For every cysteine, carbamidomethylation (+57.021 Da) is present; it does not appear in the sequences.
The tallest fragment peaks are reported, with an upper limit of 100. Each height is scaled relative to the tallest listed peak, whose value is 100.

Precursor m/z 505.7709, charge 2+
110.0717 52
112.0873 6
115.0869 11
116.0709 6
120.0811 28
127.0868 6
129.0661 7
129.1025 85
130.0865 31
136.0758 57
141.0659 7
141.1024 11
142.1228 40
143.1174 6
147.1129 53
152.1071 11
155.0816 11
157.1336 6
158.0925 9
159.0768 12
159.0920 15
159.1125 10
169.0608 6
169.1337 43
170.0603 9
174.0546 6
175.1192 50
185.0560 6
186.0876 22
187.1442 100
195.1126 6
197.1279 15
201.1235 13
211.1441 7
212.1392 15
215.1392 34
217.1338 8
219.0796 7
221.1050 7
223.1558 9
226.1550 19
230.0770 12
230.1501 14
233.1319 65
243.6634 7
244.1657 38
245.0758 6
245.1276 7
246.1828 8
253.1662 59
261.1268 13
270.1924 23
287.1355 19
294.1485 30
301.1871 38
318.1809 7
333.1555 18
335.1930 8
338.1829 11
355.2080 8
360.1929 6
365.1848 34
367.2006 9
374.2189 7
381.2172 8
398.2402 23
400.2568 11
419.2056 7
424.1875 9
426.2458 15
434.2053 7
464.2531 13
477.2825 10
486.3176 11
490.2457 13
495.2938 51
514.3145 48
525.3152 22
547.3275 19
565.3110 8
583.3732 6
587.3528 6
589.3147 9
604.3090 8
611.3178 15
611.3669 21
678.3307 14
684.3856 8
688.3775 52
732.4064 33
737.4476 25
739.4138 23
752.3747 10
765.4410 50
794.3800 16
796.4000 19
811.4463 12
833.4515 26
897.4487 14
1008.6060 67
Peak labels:
m/z 147.1129: y1
m/z 294.1485: y2
m/z 365.1848: y3
m/z 464.2531: y4
m/z 611.3178: y5
m/z 796.4000: y7
m/z 897.4487: y8
m/z 215.1392: b2
m/z 129.1025: y1-H2O
m/z 130.0865: y1-NH3
m/z 230.1501: y2-CH4SO
m/z 301.1871: y3-CH4SO
m/z 400.2568: y4-CH4SO
m/z 732.4064: y7-CH4SO
m/z 833.4515: y8-CH4SO
m/z 197.1279: b2-H2O
m/z 187.1442: a2
m/z 244.1657: a3
m/z 287.1355: internal TGQ
m/z 318.1809: internal FVA
m/z 333.1555: internal GQF
m/z 434.2053: internal TGQF
m/z 120.0811: imm. F
Putative IDs:
* ITGQFVAM[Oxidation]K [0.99]
PTMs: oxidation on M8 | Matched intensity: 34% | Bond coverage: 7 of 8 | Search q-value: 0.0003 | Neutral mass: 1009.527 Da | Residues whose order the peaks leave open: G3-Q4

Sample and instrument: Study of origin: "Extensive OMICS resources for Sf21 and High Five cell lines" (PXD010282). The study covers Spodoptera frugiperda and Trichoplusia ni. Recorded for this sample: strain: Sf21; material: cells; extract: tryptic peptides, high pH reversed-phase prefractionated; method: MaxQuant Andromeda peak list, HCD FTMS. Enzymatic digestion was performed using trypsin. Where isotope peaks gave a fragment's charge, it was converted to its singly charged m/z.